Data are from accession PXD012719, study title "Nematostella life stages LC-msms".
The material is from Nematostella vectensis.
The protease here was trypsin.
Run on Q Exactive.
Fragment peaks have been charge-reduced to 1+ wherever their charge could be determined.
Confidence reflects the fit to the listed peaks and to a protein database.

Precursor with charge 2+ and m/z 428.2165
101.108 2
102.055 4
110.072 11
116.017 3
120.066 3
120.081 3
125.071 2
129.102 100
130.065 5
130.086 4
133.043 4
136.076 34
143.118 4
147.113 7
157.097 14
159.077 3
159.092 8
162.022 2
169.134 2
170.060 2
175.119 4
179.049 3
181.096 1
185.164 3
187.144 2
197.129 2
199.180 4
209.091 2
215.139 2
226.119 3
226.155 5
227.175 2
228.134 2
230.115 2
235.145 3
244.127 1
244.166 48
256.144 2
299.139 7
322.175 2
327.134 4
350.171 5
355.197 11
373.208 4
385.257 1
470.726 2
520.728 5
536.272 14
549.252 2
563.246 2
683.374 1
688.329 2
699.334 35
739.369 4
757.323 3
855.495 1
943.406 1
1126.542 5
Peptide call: GVYYEPK
Conf.: 99%
Modified residues: none; Theoretical neutral mass: 854.4174 Da; Mass error: +1.2 ppm; Intensity explained: 71%; Bonds covered: 5 of 6; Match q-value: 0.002; Protein: Counting factor associated protein D (NEMVEDRAFT_v1g185623, A7S4P4); Taxon: Nematostella vectensis; Termini: one end was not made by the enzyme; Residues the ladder does not order: G1-V2
Interpreted peaks:
Imm-K	101.11
Imm-E	102.06
a2	129.10
y1-NH3	130.09
Imm-Y	136.08
y1	147.11
b2	157.10
y2-H2O	226.16
y2	244.17
int(YY-CO)	299.14
int(YY)	327.13
y5++	350.17
y3-H2O	355.20
y3	373.21
y4	536.27
y5	699.33